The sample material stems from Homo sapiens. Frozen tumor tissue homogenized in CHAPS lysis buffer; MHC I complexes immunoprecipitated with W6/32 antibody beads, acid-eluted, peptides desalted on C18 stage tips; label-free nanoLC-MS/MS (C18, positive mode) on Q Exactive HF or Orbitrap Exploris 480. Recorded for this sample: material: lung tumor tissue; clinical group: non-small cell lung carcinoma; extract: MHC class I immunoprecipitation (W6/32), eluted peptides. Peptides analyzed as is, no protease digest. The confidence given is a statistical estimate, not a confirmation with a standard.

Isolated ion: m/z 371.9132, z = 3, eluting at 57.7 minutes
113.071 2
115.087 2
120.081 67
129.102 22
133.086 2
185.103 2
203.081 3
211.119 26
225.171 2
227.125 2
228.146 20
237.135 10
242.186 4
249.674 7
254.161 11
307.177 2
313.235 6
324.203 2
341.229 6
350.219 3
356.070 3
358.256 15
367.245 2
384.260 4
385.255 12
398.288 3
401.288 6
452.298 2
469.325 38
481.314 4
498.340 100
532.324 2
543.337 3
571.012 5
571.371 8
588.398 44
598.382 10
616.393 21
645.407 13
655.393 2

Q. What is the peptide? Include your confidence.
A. ARLKFPRLL
Match probability: 0.99

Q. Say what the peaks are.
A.
401.288  y3
498.340  y4
249.674  y4++
645.407  y5
228.146  b2
341.229  b3
469.325  b4
616.393  b5
384.260  y3-NH3
481.314  y4-NH3
211.119  b2-NH3
324.203  b3-NH3
452.298  b4-NH3
598.382  b5-H2O
313.235  a3
588.398  a5
242.186  int LK
254.161  int PR
367.245  int PRL
398.288  int RLK
120.081  imm. F

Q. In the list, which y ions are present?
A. y3, y4 and y5.

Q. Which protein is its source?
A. DNA-dependent protein kinase catalytic subunit (PRKDC, P78527), residues 3461 to 3469.